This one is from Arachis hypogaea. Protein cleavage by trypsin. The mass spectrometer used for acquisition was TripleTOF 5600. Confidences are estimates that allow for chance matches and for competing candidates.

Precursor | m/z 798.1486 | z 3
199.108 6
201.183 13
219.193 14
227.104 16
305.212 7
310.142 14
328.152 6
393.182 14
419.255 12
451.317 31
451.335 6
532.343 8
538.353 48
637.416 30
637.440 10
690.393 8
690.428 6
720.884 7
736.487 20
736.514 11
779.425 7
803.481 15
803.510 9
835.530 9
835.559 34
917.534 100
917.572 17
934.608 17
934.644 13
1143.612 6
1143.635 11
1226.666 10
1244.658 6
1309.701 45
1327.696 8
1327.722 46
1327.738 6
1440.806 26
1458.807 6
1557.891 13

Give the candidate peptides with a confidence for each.
(+304.21)-NITGLNPETTLVVVVSK(+304.21)
Certainty: 0.99

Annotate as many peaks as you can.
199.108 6 int. PE-CO
201.183 13 ?
219.193 14 ?
227.104 16 int. PE
305.212 7 cleaved tag
310.142 14 int. PET-H2O
328.152 6 int. PET
393.182 14 ?
419.255 12 b1
451.317 31 y1
451.335 6 ?
532.343 8 b2
538.353 48 y2
637.416 30 y3
637.440 10 ?
690.393 8 ?
690.428 6 ?
720.884 7 ?
736.487 20 y4
736.514 11 ?
779.425 7 ?
803.481 15 b5
803.510 9 ?
835.530 9 ?
835.559 34 y5
917.534 100 b6
917.572 17 ?
934.608 17 y6
934.644 13 ?
1143.612 6 ?
1143.635 11 b8
1226.666 10 b9-H2O
1244.658 6 b9
1309.701 45 ?
1327.696 8 ?
1327.722 46 b10-H2O
1327.738 6 ?
1440.806 26 b11-H2O
1458.807 6 b11
1557.891 13 b12

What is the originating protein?
Glucose-6-phosphate isomerase (Ahy_B10g105390, A0A444X813), residues 197 to 213; the same sequence is also encoded elsewhere (other genes: 1).

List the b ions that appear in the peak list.
b1, b2, b5, b6, b8, b9, b11 and b12.

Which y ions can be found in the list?
y1, y2, y3, y4, y5 and y6.